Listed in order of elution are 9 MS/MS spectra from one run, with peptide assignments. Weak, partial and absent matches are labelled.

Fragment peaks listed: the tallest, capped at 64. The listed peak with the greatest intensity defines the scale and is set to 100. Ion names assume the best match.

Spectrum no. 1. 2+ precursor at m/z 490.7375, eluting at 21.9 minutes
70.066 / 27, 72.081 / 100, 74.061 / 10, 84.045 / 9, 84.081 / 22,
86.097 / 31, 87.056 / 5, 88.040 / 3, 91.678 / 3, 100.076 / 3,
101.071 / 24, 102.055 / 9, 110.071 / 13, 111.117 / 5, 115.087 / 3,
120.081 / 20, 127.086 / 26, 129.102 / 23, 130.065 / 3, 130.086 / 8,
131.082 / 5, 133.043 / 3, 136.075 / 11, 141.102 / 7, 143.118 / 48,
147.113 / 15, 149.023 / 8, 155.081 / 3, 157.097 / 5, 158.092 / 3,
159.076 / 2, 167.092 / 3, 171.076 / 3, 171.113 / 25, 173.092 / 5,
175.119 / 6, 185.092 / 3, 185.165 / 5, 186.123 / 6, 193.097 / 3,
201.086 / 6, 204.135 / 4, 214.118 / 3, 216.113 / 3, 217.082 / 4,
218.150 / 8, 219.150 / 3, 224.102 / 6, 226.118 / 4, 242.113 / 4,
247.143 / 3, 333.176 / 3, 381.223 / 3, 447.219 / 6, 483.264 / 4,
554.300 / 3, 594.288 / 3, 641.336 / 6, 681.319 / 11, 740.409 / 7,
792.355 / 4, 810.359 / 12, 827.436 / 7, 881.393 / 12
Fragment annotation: y1+ at 147.113, y2+ at 218.150, y3+ at 333.176, y4+ at 447.219, y5+ at 594.288, y6+ at 681.319, y7+ at 810.359, y8+ at 881.393, b2+ at 171.113, y1-H2O+ at 129.102, y1-NH3+ at 130.086, y7-H2O+ at 792.355, a2+ at 143.118, AE-CO internal at 173.092, AE internal at 201.086, ES internal at 217.082, imm(V) at 72.081, imm(E-H2O) at 84.045, imm(K-NH3) at 84.081, imm(N) at 87.056, imm(D) at 88.040, imm(E) at 102.055, imm(F) at 120.081
Likeliest peptide: VAESFNDAK
How sure: 99%
Molecular formula: C42H65N11O16
Backbone bonds with an ion: 8 of 8

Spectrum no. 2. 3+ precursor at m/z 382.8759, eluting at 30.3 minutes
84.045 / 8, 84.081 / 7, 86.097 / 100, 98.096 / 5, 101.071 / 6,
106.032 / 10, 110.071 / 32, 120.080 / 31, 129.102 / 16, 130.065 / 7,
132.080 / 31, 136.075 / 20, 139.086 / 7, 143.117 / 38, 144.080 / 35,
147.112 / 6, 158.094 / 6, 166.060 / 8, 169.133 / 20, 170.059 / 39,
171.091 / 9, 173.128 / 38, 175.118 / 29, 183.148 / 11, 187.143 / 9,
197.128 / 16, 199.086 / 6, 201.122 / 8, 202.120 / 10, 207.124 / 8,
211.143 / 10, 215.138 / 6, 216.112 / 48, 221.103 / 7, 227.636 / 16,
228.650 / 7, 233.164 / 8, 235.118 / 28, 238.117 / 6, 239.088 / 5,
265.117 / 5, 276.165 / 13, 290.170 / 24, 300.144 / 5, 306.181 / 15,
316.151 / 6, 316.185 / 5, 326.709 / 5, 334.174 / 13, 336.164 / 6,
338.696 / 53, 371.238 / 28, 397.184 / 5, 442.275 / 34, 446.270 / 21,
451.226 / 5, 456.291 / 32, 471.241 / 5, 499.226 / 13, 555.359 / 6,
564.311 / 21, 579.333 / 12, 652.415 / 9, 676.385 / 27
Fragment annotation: y1+ at 175.118, y3+ at 371.238, y4+ at 442.275, y5+ at 579.333, y5++ at 290.170, y6+ at 676.385, y6++ at 338.696, a1+ at 216.112, imm(H) at 110.071
Likeliest peptide: [+57.0215]-WAGVPHAPVR
How sure: 60%
Alternative assignments: another sequence or form (prob. 40%)

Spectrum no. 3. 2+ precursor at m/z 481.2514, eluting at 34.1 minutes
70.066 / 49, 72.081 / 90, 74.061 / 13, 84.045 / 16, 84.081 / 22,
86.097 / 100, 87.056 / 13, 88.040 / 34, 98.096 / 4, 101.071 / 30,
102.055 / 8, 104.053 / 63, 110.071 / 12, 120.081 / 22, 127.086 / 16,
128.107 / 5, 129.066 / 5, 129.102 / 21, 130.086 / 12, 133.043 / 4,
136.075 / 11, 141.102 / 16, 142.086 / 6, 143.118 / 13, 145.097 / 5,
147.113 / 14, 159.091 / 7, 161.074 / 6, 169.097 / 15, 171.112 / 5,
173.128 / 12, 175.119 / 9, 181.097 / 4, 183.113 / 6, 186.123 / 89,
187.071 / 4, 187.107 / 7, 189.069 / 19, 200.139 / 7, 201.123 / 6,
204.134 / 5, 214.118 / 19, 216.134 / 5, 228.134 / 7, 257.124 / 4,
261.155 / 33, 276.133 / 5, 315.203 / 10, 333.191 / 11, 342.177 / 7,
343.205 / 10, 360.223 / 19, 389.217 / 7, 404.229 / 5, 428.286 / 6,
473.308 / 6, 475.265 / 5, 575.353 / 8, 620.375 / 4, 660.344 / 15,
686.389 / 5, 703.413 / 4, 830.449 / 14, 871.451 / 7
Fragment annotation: y1+ at 147.113, y2+ at 333.191, y3+ at 404.229, y4+ at 475.265, y6+ at 660.344, y8+ at 830.449, b2+ at 189.069, y1-H2O+ at 129.102, y1-NH3+ at 130.086, a2+ at 161.074, GLG internal at 228.134, GQA internal at 257.124, imm(Q-NH3) at 84.045, imm(K-NH3) at 84.081, imm(L/I) at 86.097, imm(Q) at 101.071, imm(M) at 104.053, imm(W) at 159.091
Likeliest peptide: MGLGQAAWK
How sure: 95%
Molecular formula: C43H68N12O11S
Backbone bonds with an ion: 7 of 8

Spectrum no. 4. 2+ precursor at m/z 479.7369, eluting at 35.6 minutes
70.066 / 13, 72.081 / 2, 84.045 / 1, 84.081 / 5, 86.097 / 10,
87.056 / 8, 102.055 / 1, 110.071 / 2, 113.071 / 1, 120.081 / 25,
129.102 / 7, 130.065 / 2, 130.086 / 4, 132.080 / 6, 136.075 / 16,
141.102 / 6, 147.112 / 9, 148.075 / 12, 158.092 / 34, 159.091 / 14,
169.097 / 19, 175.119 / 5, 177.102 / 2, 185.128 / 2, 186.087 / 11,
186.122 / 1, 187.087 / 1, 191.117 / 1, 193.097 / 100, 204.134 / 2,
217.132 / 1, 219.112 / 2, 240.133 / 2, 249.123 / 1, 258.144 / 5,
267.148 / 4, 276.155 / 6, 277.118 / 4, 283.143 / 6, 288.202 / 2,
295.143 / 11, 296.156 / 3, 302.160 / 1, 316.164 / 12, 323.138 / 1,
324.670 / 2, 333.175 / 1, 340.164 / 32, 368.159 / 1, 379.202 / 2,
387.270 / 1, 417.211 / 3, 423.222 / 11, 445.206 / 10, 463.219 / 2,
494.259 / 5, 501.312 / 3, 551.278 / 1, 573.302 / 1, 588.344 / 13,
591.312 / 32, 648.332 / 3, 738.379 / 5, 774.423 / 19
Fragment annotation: no ion series assigned
Likeliest peptide: no confident match

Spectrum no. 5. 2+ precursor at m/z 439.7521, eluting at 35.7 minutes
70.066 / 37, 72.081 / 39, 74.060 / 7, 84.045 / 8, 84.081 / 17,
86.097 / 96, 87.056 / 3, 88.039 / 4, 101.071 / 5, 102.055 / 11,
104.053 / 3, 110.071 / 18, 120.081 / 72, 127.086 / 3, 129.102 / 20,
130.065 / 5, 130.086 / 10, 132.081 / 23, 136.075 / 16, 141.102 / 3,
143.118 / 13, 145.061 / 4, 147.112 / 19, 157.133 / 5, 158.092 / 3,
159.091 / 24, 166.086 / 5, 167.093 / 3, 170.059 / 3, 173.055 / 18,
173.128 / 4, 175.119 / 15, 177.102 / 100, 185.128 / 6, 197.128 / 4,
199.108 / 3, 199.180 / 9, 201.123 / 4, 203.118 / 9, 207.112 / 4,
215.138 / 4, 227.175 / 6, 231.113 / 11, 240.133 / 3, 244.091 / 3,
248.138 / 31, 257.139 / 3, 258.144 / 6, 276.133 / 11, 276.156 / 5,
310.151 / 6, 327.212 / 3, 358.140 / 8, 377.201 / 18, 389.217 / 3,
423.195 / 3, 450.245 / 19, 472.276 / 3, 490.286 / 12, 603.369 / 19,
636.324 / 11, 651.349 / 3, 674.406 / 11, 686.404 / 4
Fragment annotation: y1+ at 147.112, y2+ at 276.156, y3+ at 377.201, y4+ at 490.286, y5+ at 603.369, y6+ at 674.406, b2+ at 276.133, b3+ at 389.217, y1-H2O+ at 129.102, y1-NH3+ at 130.086, y2-H2O+ at 258.144, y4-H2O+ at 472.276, a1+ at 177.102, a2+ at 248.138, AI-CO internal at 157.133, AI internal at 185.128, LT-H2O internal at 197.128, IL-CO internal at 199.180, LT internal at 215.138, IL internal at 227.175, imm(T) at 74.060, imm(E-H2O) at 84.045, imm(K-NH3) at 84.081, imm(L/I) at 86.097, imm(E) at 102.055, imm(F) at 120.081
Likeliest peptide: [+57.0215]-FAILTEK
How sure: 90%
Molecular formula: C41H67N9O12
Backbone bonds with an ion: 6 of 6

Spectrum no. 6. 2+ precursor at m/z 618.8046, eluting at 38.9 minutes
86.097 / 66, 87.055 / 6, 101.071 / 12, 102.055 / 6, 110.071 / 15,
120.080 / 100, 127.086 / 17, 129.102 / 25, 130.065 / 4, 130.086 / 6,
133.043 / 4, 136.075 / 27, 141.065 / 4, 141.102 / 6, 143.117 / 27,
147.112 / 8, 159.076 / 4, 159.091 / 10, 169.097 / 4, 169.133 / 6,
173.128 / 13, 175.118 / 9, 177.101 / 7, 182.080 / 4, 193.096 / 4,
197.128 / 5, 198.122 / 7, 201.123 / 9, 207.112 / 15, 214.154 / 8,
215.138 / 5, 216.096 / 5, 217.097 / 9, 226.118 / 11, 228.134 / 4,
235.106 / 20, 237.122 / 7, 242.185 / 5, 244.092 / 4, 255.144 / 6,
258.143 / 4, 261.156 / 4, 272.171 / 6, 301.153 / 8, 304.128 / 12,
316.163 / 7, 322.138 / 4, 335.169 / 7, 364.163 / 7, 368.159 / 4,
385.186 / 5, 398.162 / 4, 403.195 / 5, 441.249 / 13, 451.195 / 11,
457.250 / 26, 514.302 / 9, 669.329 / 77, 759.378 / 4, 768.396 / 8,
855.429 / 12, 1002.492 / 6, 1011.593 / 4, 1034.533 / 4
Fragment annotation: y1+ at 175.118, y2+ at 272.171, y4+ at 457.250, y6+ at 669.329, y6++ at 335.169, y7+ at 768.396, y8+ at 855.429, y9+ at 1002.492, b2+ at 235.106, y2-NH3+ at 255.144, b2-H2O+ at 217.097, b3-H2O+ at 364.163, b4-H2O+ at 451.195, a2+ at 207.112, VP-CO internal at 169.133, VP internal at 197.128, QP-CO internal at 198.122, QP internal at 226.118, SFS-H2O internal at 304.128, SFS internal at 322.138, PDGQ internal at 398.162, imm(Q) at 101.071, imm(F) at 120.080
Likeliest peptide: FSFSVPDGQPR
How sure: 99%
Molecular formula: C56H81N15O17
Backbone bonds with an ion: 7 of 10

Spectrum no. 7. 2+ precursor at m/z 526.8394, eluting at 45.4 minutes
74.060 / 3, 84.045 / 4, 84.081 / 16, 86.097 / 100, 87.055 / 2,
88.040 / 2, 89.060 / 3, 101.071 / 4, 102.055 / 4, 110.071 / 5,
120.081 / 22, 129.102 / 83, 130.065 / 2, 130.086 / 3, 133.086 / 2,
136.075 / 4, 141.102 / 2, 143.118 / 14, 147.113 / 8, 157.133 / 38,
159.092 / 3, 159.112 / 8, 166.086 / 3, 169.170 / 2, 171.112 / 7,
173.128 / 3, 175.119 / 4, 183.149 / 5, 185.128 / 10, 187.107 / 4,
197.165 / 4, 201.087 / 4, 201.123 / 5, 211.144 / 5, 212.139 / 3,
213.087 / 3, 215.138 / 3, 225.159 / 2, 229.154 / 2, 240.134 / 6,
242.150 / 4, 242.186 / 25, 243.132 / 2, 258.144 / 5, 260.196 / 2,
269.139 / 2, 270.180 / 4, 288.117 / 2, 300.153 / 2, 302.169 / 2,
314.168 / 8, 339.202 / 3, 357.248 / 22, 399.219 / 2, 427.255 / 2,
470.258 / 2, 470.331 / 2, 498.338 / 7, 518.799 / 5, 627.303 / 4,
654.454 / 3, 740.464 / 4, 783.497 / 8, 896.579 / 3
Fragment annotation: y1+ at 147.113, y2+ at 260.196, y3+ at 357.248, y4+ at 470.331, y6+ at 654.454, y7+ at 783.497, y8+ at 896.579, b2+ at 270.180, b3+ at 399.219, b4+ at 470.258, y1-NH3+ at 130.086, a1+ at 129.102, a2+ at 242.186, AL-CO internal at 157.133, LP-CO internal at 183.149, AL internal at 185.128, EA internal at 201.087, LP internal at 211.144, LE-CO internal at 215.138, LE internal at 243.132, LEA internal at 314.168, LEAL internal at 427.255, imm(E-H2O) at 84.045, imm(K-NH3) at 84.081, imm(L/I) at 86.097, imm(E) at 102.055
Likeliest peptide: [+57.0215]-VLEALLPLK
How sure: 75%
Alternative assignments: another sequence or form (prob. 25%)

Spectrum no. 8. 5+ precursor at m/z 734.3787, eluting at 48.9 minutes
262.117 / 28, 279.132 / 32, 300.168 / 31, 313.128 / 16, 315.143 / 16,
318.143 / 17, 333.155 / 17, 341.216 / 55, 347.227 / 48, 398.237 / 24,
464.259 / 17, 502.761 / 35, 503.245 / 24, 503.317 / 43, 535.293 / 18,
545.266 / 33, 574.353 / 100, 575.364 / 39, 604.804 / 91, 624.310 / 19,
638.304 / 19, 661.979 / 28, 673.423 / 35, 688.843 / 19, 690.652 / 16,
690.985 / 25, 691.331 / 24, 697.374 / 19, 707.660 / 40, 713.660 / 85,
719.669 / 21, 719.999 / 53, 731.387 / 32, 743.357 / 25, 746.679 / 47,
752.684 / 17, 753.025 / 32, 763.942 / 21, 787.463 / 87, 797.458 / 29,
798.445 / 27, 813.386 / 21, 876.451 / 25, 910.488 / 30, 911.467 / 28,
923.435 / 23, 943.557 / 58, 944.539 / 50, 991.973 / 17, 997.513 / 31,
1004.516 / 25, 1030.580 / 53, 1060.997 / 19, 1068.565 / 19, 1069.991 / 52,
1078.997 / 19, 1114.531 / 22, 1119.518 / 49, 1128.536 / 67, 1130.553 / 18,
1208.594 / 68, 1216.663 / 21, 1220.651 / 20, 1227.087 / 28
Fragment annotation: y3+ at 347.227, y5+ at 503.317, y6+ at 574.353, y7+ at 673.423, y8+ at 787.463, y10+ at 943.557, y11+ at 1030.580, y12+ at 1216.663, b4+ at 464.259, b5+ at 535.293, b10++ at 545.266, b11++ at 638.304, b18++ at 991.973, b19+++ at 690.652, b20++ at 1078.997, b20+++ at 719.669, b21++ at 1128.536, b21+++ at 752.684, b20-H2O++ at 1069.991, b21-H2O++ at 1119.518, b19+++ isotope at 690.985, b21+++ isotope at 753.025
Likeliest peptide: LGVH[+57.0215]ALSC[+57.0215]HGWVLGEHGDSSVPVWSGVNVAGVSLK
How sure: 20%
Alternative assignments: [+57.0215]-LGVHALSC[+57.0215]HGWVLGEHGDSSVPVWSGVNVAGVSLK (prob. 10%); another sequence or form (prob. 70%)

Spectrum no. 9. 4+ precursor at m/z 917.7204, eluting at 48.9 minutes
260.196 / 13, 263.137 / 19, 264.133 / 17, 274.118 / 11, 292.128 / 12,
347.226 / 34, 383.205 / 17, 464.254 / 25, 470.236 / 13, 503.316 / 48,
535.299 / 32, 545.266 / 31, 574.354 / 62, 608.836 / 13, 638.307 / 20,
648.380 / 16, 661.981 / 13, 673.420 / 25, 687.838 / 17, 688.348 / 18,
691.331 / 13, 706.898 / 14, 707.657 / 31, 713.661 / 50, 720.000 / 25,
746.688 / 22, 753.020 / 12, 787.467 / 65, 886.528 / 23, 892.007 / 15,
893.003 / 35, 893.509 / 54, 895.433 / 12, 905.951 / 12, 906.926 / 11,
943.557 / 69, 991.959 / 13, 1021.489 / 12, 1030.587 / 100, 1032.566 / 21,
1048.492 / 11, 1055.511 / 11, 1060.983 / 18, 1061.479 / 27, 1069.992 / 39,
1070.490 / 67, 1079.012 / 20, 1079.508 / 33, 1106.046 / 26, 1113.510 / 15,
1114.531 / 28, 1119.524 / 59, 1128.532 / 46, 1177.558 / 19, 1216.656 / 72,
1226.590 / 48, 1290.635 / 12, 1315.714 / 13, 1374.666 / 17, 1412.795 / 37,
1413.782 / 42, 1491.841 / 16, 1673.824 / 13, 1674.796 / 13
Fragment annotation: y2+ at 260.196, y3+ at 347.226, y5+ at 503.316, y6+ at 574.354, y7+ at 673.420, y8+ at 787.467, y9+ at 886.528, y10+ at 943.557, y11+ at 1030.587, y12+ at 1216.656, y12++ at 608.836, y13+ at 1315.714, y14+ at 1412.795, y14++ at 706.898, b4+ at 464.254, b5+ at 535.299, b6+ at 648.380, b8+ at 895.433, b10++ at 545.266, b11++ at 638.307, b12+ at 1374.666, b12++ at 687.838, b15+ at 1673.824, b16++ at 905.951, b18++ at 991.959, b20++ at 1079.012, b21++ at 1128.532, b23++ at 1226.590, b20-H2O++ at 1069.992, b21-H2O++ at 1119.524, WS internal at 274.118, PVW internal at 383.205, PVWS internal at 470.236, b20-H2O++ isotope at 1070.490, b20++ isotope at 1079.508
Likeliest peptide: LGVH[+57.0215]ALSC[+57.0215]HGWVLGEHGDSSVPVWSGVNVAGVSLK
How sure: 45%
Alternative assignments: [+57.0215]-LGVHALSC[+57.0215]HGWVLGEHGDSSVPVWSGVNVAGVSLK (prob. 15%); another sequence or form (prob. 40%)

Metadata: Runs compare knockout and wild-type samples across two acquisition batches. The later batch pairs liver and lung samples from individual knockout and wild-type animals; the earlier batch splits samples into H and L groups. Conditions of this sample: genotype: wild type; material: liver. Peptides were produced with trypsin as the protease. Fragmentation by HCD.